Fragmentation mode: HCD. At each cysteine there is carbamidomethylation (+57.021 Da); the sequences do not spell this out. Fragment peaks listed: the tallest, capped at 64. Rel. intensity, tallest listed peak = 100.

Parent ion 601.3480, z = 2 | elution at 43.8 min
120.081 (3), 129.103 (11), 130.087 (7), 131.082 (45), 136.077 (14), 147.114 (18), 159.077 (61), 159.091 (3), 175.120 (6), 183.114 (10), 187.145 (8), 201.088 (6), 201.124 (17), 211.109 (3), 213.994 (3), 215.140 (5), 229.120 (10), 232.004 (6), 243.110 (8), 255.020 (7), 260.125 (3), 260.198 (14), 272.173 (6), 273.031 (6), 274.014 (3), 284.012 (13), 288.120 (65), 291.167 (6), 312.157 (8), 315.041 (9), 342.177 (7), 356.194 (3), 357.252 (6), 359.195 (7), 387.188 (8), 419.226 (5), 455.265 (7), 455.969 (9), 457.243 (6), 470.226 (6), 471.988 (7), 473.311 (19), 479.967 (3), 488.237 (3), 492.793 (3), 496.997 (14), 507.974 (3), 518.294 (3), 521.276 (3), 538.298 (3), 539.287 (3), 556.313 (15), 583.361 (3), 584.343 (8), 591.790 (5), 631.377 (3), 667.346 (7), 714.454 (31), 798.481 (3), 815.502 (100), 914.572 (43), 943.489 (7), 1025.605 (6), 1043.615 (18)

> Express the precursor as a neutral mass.
That works out to 1200.681 Da: (m/z − 1.00728) × 2.

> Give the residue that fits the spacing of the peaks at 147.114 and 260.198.
Here the gap is 113.084, a match for leucine or isoleucine (L/I) with its residue mass of 113.084.

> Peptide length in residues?
Length: 11 residues.

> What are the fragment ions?
129.103 is y1-H2O, 130.087 is y1-NH3, 131.082 is a2, 147.114 is y1, 159.077 is b2, 183.114 is internal VT-H2O, 187.145 is internal TI-CO, 201.088 is internal AE, 201.124 is internal VT, 211.109 is internal EV-H2O, 215.140 is internal TI, 229.120 is internal EV, 243.110 is internal QN, 260.125 is a3, 260.198 is y2, 288.120 is b3, 342.177 is internal QNV, 356.194 is internal IQN, 359.195 is a4, 387.188 is b4, 455.265 is internal IQNV, 457.243 is internal TIQN, 470.226 is b5-H2O, 473.311 is y4, 488.237 is b5, 584.343 is y5-NH3, 714.454 is y6, 798.481 is y7-NH3, 815.502 is y7, 914.572 is y8, 1025.605 is y9-H2O, 1043.615 is y9

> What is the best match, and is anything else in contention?
1. SAEVTIQNVIK [99%]

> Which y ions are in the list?
y1, y2, y4, y6, y7, y8 and y9.

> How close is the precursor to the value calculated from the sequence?
The computed m/z is 601.3430; the error is therefore +8.4 ppm.

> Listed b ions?
b2, b3, b4 and b5.

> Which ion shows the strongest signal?
m/z 815.502, ion y7, the last 7 residues (TIQNVIK), charge 1+.